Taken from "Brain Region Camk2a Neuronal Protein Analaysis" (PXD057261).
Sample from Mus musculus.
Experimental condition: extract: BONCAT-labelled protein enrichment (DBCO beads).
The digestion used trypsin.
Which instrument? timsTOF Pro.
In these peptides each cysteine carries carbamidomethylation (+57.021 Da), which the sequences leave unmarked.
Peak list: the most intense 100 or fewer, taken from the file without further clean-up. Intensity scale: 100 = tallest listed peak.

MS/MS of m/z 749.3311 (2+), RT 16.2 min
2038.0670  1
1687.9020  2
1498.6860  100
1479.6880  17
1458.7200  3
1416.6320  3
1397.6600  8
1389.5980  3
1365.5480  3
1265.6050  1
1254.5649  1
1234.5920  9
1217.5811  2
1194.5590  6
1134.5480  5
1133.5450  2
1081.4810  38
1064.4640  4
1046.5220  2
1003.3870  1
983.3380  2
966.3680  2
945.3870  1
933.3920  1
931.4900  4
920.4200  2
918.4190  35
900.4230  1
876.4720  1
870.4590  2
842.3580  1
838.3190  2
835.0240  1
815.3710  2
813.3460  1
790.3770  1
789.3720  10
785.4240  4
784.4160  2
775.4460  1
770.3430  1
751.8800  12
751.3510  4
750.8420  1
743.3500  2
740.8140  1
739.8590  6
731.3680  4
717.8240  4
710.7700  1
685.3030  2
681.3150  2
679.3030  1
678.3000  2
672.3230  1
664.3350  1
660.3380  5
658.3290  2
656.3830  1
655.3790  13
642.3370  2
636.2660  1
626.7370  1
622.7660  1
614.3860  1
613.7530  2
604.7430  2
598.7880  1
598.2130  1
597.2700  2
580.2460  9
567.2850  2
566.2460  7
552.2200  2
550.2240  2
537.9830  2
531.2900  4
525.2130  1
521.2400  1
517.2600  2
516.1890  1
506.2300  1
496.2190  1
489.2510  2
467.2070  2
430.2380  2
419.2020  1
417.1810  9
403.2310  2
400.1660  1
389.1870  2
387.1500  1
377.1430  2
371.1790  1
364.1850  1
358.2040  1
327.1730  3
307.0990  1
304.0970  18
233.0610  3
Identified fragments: 403.2310 [y3+]; 531.2900 [y4+]; 660.3380 [y5+]; 789.3720 [y6+]; 918.4190 [y7+]; 1081.4810 [y8+]; 1194.5590 [y9+]; 1265.6050 [y10+]; 233.0610 [b2+]; 304.0970 [b3+]; 417.1810 [b4+]; 580.2460 [b5+]; 1064.4640 [y8-NH3+]; 389.1870 [a4+]; 740.8140 [prec-NH3++]; 387.1500 [internal-EEQ]; 790.3770 [y6+ iso1]
Rank 1: (fo)-GM(ox)ALYEEEQVER
P(correct): 0.85
Alternatives: another sequence or form (confidence 0.15)
PTMs: formylation on the N-terminus and oxidation on M2
Formula: C62H96N16O25S
Theoretical neutral mass: 1496.6453 Da
Precursor error: +1.5 ppm
Intensity explained: 33%
Bonds covered: 8 of 11
Organism: Mus musculus
Order not shown by the fragments: G1-M2, V10-R12